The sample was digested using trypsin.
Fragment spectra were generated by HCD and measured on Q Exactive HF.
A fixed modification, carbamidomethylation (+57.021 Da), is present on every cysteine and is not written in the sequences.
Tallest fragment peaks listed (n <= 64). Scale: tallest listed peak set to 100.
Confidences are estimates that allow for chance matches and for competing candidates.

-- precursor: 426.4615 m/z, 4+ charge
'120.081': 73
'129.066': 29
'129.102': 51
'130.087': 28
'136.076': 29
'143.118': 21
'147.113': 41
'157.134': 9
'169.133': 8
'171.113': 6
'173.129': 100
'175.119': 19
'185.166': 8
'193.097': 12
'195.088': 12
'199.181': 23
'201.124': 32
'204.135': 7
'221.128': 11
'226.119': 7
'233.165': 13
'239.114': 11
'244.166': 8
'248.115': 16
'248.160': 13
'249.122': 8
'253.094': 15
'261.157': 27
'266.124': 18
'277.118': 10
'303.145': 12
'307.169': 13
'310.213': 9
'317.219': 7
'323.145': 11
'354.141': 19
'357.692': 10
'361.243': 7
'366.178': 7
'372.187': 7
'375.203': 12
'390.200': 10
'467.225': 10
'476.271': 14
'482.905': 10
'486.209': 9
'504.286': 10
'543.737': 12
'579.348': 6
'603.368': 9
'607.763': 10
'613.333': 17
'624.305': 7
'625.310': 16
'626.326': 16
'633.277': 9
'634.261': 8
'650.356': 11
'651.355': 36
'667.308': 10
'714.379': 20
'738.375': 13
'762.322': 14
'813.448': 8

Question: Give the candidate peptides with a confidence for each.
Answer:
1. GAGAHGYFEVTHDITK: firm

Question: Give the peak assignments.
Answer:
120.08,F immonium
129.07,b2
129.10,y1-H2O
130.09,y1-NH3
136.08,Y immonium
147.11,y1
239.11,b4-H2O
248.16,y2
266.12,int. GAH
307.17,y5(2+)
323.15,int. GAHG
354.14,int. THD
357.69,y6(2+)
361.24,y3
366.18,int. HDI
467.23,int. EVTH
476.27,y4
482.91,y12(3+)
613.33,y5
714.38,y6
813.45,y7

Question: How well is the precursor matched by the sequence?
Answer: A theoretical m/z of 426.4600 puts the error at +3.4 ppm.